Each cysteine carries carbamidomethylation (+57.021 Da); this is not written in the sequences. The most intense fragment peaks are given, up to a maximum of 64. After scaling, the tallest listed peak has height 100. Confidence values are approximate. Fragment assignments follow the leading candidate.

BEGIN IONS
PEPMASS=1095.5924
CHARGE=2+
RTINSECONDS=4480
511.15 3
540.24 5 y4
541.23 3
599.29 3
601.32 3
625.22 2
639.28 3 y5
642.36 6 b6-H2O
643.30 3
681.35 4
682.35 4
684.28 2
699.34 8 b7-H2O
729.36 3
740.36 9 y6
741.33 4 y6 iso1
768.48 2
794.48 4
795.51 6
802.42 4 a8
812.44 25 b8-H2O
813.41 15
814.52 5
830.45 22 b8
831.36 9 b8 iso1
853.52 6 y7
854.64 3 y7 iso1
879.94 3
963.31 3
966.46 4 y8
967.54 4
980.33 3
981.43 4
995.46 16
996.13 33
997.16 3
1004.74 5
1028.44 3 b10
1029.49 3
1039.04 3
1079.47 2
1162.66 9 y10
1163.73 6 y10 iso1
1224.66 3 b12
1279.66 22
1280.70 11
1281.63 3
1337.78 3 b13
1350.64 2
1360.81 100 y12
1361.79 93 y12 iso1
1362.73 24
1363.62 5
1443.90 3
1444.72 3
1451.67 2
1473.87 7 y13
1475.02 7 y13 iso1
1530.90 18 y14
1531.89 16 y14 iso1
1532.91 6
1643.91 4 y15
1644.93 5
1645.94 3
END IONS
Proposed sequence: TQGMELGLPTPVIITVYSDR (99%)
Formula: C97H160N24O31S
Calculated mass: 2189.1402 Da
Share of listed intensity explained: 62%
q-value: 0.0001
Order taken from the database: T1-E5, P9-T10, P11-V12, Y17-R20

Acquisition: Cells washed in phosphate buffer, sonicated, proteins precipitated with 2D Clean-Up kit, resuspended in urea buffer; label-free LC-MS/MS on Orbitrap Fusion. Experimental condition: organism: Azotobacter chroococcum; strain: NCIMB 8003; material: cells. Proteolysis: trypsin. Fragmentation was carried out by CID, with Orbitrap Fusion as the instrument. Expect fragment mass errors of up to 0.5 m/z.